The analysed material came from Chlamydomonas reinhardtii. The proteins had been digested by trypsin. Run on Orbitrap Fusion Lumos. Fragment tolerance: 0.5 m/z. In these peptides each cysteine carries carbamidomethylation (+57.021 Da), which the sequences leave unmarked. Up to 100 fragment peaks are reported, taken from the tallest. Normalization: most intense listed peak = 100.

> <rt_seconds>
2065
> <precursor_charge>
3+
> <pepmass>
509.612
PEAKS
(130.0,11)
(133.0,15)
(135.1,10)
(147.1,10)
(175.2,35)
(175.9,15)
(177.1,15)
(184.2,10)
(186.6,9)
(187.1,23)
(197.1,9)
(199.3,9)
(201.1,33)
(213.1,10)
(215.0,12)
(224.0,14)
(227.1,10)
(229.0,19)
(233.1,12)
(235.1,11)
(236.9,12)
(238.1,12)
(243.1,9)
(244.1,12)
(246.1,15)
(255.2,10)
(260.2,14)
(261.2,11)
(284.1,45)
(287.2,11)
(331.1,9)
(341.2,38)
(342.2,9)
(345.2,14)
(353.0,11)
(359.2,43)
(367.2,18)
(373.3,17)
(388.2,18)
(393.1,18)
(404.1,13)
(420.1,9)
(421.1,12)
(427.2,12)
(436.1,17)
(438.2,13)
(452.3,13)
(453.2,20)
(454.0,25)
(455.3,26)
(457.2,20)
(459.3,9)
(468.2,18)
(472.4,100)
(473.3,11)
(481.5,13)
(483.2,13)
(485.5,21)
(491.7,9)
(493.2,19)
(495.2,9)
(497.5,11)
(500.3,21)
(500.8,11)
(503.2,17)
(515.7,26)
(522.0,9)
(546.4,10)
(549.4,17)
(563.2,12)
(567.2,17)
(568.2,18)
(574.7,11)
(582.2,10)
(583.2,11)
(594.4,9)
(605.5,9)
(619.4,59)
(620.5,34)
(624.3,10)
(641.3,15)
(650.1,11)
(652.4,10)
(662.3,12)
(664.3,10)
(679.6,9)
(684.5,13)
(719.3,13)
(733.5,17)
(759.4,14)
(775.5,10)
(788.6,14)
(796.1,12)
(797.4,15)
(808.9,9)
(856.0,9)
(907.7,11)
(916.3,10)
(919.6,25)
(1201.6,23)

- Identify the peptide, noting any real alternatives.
  1) LDPGAPDELFILAR | confident, 99%

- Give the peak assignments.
  472.4 y4; 619.4 y5; 359.2 y3; 341.2 y3-18; 175.2 y1; 201.1 a2; 1201.6 y11; 229.0 b2; 436.1 b5-18; 246.1 y2; 473.3 y4 M+1; 650.1 y12^2+

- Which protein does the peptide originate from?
  Uncharacterized protein (CHLRE_08g358549v5, A0A2K3DG74), residues 34 to 47.

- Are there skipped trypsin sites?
  None were missed.

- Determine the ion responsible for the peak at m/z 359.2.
  m/z 359.2 corresponds to y3, i.e. the last 3 residues (LAR), charge 1+.

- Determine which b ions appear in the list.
  b2.